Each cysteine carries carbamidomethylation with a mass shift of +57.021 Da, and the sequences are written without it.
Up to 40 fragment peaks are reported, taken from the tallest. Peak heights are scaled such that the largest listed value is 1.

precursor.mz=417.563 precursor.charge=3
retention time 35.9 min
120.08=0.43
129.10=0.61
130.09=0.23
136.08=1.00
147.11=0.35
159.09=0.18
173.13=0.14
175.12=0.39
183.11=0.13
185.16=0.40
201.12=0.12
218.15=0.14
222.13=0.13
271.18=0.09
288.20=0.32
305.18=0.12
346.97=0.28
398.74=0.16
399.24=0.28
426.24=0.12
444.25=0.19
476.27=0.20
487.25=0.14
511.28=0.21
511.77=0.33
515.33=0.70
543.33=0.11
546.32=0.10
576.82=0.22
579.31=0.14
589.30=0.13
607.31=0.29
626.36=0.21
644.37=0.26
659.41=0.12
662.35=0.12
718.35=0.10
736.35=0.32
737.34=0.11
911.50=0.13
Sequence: KLDSYEVQLR
Reliability: 0.99
Modifications: none | Formula: C55H91N15O18 | Calculated mass: 1249.6667 Da | Cleavages seen: 5 of 9 | Protein match: C3/C5 convertase (si:ch1073-280e3.1, A0A8C4IF69) | Organism: Dicentrarchus labrax
Peak identities:
120.08=0.43 (?)
129.10=0.61 (?)
130.09=0.23 (?)
136.08=1.00 (Imm-Y)
147.11=0.35 (?)
159.09=0.18 (?)
173.13=0.14 (?)
175.12=0.39 (y1)
183.11=0.13 (?)
185.16=0.40 (?)
201.12=0.12 (?)
218.15=0.14 (?)
222.13=0.13 (?)
271.18=0.09 (y2-NH3)
288.20=0.32 (y2)
305.18=0.12 (?)
346.97=0.28 (?)
398.74=0.16 (?)
399.24=0.28 (y3-NH3)
426.24=0.12 (b4-H2O)
444.25=0.19 (b4)
476.27=0.20 (?)
487.25=0.14 (?)
511.28=0.21 (?)
511.77=0.33 (?)
515.33=0.70 (y4)
543.33=0.11 (?)
546.32=0.10 (?)
576.82=0.22 (?)
579.31=0.14 (a5)
589.30=0.13 (b5-H2O)
607.31=0.29 (b5)
626.36=0.21 (y5-H2O)
644.37=0.26 (y5)
659.41=0.12 (?)
662.35=0.12 (?)
718.35=0.10 (b6-H2O)
736.35=0.32 (b6)
737.34=0.11 (?)
911.50=0.13 (?)
Apparently also in the isolation window: VLQDHLQLSAK/3 at m/z 417.91, with y1 at 147.11, y2 at 218.15, y3 at 305.18, y5 at 546.32, y6 at 659.41, y8 at 911.50

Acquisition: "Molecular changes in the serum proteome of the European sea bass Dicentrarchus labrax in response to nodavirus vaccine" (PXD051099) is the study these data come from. The sample derives from Dicentrarchus labrax. Recorded for this sample: material: blood serum. Digested with trypsin. Mass spectrometer: Orbitrap Exploris 480.